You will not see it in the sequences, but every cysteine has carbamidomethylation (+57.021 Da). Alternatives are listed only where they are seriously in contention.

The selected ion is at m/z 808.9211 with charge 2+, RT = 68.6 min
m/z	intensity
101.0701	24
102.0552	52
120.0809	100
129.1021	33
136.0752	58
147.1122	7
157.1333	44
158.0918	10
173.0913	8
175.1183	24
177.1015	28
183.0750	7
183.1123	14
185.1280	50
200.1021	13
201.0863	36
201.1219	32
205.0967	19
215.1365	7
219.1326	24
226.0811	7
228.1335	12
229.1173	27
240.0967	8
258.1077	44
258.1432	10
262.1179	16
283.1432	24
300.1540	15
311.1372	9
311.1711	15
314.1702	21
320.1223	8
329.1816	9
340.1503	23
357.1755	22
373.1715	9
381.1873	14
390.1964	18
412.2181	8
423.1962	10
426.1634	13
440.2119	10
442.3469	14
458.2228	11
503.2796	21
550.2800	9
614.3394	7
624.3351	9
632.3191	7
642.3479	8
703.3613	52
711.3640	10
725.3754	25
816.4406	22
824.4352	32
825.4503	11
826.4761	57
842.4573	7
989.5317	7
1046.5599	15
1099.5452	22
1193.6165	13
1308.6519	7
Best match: IAEGTGLTVQEVEALS
Chance of being right: 0.90
Mods: none
Calculated monoisotopic mass: 1615.8305 Da
Precursor mass error: -1.8 ppm
Matched intensity: 34%
Cleavages seen: 6 of 15
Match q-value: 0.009
Measured neutral mass: 1615.828 Da
Residues whose order the peaks leave open: I1-A2, G4-L7, T8-V9, Q10-E11, V12-A14, L15-S16
Annotated peaks: 102.0552 (immonium E), 185.1280 (b2+), 258.1077 (internal AEG), 157.1333 (a2+), 201.1219 (y2-H2O+), 725.3754 (b8-H2O+), 101.0701 (immonium Q), 219.1326 (y2+), 1099.5452 (b11+), 357.1755 (internal VQE), 314.1702 (b3+), 300.1540 (internal VEA), 311.1711 (internal TVQ-H2O), 458.2228 (internal TVQE), 624.3351 (b7-H2O+), 329.1816 (internal TVQ), 240.0967 (internal AEG-H2O), 642.3479 (b7+), 842.4573 (b9+)

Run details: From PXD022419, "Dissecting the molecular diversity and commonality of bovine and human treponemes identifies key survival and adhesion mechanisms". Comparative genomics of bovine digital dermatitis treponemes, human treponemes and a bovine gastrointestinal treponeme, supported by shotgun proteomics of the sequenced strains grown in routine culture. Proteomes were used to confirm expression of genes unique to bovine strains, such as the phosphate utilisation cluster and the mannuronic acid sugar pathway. Sample details: material: cell pellet. Cleavage enzyme: trypsin. Run on Q Exactive.